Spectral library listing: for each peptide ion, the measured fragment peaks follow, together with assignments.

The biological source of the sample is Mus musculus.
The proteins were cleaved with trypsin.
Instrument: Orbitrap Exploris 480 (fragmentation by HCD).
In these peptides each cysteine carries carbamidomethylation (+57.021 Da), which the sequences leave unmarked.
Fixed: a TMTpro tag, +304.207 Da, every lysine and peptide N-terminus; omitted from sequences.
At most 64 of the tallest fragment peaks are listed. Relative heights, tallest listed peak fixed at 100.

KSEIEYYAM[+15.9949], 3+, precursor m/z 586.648
1) 102.055 7 <imm E>
2) 110.071 6
3) 119.049 5
4) 136.076 79 <imm Y>
5) 138.055 6
6) 149.027 9
7) 159.092 3
8) 166.053 79 <y1>
9) 169.134 2
10) 173.092 30 <y2-CH4SO>
11) 175.119 3
12) 197.129 2
13) 202.054 2
14) 207.113 2
15) 230.170 6
16) 237.090 34 <y2>
17) 299.139 2
18) 305.215 4 <tag ion>
19) 307.682 2
20) 321.680 3
21) 369.262 3 <b1++>
22) 388.288 2
23) 400.153 2 <y3>
24) 412.778 3 <b2++>
25) 419.257 3
26) 451.320 4
27) 463.301 7
28) 476.798 4
29) 477.299 38 <b3++>
30) 505.294 4
31) 518.326 3
32) 519.844 11
33) 533.343 4
34) 533.841 23 <b4++>
35) 569.287 2
36) 576.369 2
37) 583.864 3
38) 584.365 17
39) 597.862 12
40) 598.363 100 <b5++>
41) 642.353 4
42) 665.396 2
43) 665.897 19
44) 679.395 2
45) 679.894 25 <b6++>
46) 747.428 4
47) 761.426 2 <b7++>
48) 796.466 2
49) 798.473 2
50) 911.560 2
51) 953.589 2 <b3>
52) 1034.582 2
53) 1035.583 4
54) 1038.594 4
55) 1039.596 4
56) 1040.598 6
57) 1041.600 6
58) 1173.659 3
59) 1175.669 3
60) 1195.719 3 <b5>
61) 1198.647 2
62) 1201.657 3
63) 1202.661 3
64) 1204.666 3
Confidence in the match: firm, 99%